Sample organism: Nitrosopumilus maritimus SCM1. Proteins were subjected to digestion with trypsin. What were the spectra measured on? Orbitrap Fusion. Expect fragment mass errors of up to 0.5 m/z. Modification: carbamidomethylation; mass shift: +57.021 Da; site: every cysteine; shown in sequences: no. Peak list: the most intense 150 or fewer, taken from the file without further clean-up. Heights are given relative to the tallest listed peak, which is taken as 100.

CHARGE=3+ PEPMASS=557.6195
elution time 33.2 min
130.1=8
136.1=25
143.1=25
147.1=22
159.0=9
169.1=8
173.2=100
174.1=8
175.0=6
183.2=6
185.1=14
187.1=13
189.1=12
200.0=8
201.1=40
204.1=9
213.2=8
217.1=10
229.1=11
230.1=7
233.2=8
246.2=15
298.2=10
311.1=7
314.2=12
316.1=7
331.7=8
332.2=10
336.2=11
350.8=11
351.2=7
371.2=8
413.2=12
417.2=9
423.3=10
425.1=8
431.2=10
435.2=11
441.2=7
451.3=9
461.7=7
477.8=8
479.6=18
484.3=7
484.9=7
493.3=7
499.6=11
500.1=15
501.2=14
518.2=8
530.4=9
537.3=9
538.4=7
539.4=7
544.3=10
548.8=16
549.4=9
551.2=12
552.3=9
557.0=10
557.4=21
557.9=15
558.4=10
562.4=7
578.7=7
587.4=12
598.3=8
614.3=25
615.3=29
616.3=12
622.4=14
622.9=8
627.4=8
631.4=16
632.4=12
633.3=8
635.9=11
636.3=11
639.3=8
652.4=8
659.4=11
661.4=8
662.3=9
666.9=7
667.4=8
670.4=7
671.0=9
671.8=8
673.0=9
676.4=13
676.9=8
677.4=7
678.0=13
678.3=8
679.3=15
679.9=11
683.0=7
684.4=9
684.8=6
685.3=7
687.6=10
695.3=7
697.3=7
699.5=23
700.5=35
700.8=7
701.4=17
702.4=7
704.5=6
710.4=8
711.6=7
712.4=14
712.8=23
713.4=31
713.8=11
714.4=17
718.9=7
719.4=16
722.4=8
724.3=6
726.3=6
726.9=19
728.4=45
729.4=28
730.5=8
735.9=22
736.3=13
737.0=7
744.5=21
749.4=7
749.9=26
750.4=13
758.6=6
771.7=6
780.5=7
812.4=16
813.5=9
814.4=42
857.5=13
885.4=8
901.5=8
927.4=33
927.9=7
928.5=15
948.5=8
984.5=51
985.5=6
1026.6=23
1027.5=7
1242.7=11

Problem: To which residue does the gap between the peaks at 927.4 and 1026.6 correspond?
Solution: The step is 99.2; valine (V) has residue mass 99.1 and matches it.

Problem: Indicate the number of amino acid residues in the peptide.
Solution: Number of residues: 15.

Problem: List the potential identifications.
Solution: TVLDSEVDVVLCGHK
Match probability: 98%

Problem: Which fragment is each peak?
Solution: 147.1 y1, 501.2 y4, 614.3 y5, 713.4 y6, 812.4 y7, 927.4 y8, 1026.6 y9, 679.3 y12(2+), 735.9 y13(2+), 201.1 b2, 314.2 b3, 130.1 y1-NH3, 695.3 y6-H2O, 183.2 b2-H2O, 726.3 b7-H2O, 173.2 a2, 813.5 y7 isotope, 1027.5 y9 isotope